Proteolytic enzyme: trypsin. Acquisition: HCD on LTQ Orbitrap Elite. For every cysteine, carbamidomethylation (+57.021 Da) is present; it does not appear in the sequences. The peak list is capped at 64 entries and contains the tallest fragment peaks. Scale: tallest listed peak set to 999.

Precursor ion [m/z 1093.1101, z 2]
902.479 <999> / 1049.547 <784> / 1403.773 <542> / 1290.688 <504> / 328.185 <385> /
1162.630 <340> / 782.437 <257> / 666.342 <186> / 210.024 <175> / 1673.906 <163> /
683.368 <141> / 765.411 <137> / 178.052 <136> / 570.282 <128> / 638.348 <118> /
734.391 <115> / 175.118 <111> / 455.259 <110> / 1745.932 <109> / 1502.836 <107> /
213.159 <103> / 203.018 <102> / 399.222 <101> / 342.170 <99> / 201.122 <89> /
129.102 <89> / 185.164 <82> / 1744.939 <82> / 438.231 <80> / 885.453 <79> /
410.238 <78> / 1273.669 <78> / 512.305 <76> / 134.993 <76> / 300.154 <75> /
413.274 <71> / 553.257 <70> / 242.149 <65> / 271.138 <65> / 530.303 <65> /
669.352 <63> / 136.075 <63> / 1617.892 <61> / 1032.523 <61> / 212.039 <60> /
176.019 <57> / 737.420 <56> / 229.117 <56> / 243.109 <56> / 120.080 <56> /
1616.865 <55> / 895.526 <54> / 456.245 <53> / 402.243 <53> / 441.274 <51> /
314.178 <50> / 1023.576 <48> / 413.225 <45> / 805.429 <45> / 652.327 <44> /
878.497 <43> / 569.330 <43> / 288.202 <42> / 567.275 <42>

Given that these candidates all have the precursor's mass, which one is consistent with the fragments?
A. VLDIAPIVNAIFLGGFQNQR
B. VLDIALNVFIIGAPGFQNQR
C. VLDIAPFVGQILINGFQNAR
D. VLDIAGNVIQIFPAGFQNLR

D
b and y ions that find a matching peak: 7 for A, 7 for B, 7 for C and 22 for D.

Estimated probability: 99%
Peak identities:
Imm-F	120.080
y1	175.118
a2	185.164
int(LD-CO)	201.122
b2	213.159
int(LD)	229.117
int(IQ)	242.149
int(QN)	243.109
int(GNV)	271.138
y2	288.202
int(DIA)	300.154
b3	328.185
y3	402.243
int(NVIQ)	455.259
b5	512.305
y4	530.303
b6	569.330
b7-NH3	666.342
b7	683.368
y6	734.391
b8-NH3	765.411
b8	782.437
y7	805.429
b9-NH3	878.497
y8-NH3	885.453
b9	895.526
y8	902.479
b10	1023.576
y9-NH3	1032.523
y9	1049.547
y10	1162.630
y11-NH3	1273.669
y11	1290.688
y12	1403.773
y13	1502.836
y15	1673.906
y16	1744.939
y16 isotope	1745.932